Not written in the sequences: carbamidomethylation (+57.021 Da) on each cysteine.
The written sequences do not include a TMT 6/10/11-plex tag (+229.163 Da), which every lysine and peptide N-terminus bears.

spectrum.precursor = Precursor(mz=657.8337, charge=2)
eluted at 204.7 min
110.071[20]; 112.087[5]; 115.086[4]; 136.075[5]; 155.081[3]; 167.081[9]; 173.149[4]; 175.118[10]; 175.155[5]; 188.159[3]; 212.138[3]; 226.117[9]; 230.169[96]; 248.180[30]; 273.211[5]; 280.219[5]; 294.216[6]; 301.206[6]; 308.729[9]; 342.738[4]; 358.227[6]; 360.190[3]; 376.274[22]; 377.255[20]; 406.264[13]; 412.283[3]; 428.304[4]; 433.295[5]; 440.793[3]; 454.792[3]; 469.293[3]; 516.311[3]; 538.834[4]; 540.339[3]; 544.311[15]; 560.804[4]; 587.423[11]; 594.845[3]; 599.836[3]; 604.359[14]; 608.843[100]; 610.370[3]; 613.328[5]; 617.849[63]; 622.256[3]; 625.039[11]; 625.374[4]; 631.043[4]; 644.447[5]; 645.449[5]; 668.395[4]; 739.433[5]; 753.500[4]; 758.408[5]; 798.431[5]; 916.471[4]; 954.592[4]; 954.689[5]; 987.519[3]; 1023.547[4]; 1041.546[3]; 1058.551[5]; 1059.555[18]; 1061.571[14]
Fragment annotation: y1 = 376.274, y2 = 433.295, y5 = 604.359, b1 = 301.206, b2 = 358.227, b3 = 544.311, y8-H3PO4 = 916.471, b4-H3PO4 = 613.328, a1 = 273.211, a3 = 516.311, precursor-H3PO4 2+ = 608.843, intact tag = 230.169
Leading candidate: AGWS[Phospho]GGGGK
Conf.: almost certain
Runners-up: none
Modifications: phosphorylation on S4 | Mass error: -0.5 ppm | Bonds covered: 6 of 8 | From protein: Uncharacterized protein (CHLRE_08g382605v5, A0A2K3DI61) | Location: 40-48 | Taxon: Chlamydomonas reinhardtii

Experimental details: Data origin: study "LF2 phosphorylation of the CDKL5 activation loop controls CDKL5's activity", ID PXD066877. The sample comes from Chlamydomonas reinhardtii. Experimental condition: method: TMT 6-plex, Q Exactive Plus. Enzyme: trypsin. The fragments were produced by HCD.